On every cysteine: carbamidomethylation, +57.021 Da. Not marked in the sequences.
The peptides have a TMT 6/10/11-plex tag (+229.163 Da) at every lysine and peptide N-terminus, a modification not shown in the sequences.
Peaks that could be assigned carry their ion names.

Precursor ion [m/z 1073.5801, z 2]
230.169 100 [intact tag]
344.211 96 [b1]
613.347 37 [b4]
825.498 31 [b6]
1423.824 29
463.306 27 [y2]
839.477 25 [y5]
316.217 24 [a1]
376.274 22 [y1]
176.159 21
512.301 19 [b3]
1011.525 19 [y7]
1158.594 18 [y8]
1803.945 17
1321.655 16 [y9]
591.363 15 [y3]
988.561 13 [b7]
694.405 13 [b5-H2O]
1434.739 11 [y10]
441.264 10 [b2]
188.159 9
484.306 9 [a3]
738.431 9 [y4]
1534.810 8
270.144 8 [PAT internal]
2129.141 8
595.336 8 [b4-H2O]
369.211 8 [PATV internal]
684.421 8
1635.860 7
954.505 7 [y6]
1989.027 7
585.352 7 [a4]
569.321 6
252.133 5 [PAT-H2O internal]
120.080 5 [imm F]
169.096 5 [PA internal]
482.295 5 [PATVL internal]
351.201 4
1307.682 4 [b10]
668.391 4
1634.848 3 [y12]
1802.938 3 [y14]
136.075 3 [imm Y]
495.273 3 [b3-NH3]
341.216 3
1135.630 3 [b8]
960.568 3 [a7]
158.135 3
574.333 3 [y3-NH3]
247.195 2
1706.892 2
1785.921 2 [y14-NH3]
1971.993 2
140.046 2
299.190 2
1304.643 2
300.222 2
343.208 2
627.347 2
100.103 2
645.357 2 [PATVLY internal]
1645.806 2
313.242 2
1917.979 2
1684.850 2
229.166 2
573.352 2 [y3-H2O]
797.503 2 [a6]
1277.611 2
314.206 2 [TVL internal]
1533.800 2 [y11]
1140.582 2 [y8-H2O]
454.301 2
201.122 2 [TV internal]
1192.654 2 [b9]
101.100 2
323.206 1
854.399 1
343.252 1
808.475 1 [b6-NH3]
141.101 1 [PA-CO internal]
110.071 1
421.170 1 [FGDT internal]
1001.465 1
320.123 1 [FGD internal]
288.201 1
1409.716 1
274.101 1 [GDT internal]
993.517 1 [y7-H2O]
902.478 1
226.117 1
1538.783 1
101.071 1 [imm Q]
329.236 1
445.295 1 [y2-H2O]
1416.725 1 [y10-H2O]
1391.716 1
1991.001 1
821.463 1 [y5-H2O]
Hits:
  NPATVLYFGDTFQSK (confidence 0.99)
Precursor error: -2.6 ppm
Matched intensity: 77%
Backbone bonds with an ion: 14 of 14
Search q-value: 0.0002
Protein: VWFA domain-containing protein (NEMVEDRAFT_v1g207953, A7S7E3)
Precursor neutral mass: 2145.146 Da
Order taken from the database: none

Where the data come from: Sample species: Nematostella vectensis. The sample: material: decellularized mesoglea (extracellular matrix). Enzymatic digestion was performed using trypsin. The instrument was Q Exactive.